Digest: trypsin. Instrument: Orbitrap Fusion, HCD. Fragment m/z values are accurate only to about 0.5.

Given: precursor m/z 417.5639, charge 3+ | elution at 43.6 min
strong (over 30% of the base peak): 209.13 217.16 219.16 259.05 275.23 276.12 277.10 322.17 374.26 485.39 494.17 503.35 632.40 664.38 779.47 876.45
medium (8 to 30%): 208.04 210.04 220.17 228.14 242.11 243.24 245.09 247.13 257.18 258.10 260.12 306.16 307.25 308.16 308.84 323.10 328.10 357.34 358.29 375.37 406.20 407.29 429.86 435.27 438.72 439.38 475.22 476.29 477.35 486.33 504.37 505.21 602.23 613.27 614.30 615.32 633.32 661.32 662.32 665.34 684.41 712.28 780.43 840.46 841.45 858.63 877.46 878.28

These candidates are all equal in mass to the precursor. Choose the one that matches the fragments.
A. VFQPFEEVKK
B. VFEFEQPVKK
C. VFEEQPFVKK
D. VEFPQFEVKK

VFQPFEEVKK, candidate A. For the b and y ions, the match counts are 9 for A, 6 for B, 7 for C and 5 for D.

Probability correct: 99%
What each peak is:
219.16	a(2)
247.13	b(2)
257.18	y(2)-H2O
275.23	y(2)
374.26	y(3)
503.35	y(4)
504.37	y(4) iso1
632.40	y(5)
633.32	y(5) iso1
779.47	y(6)
780.43	y(6) iso1
876.45	y(7)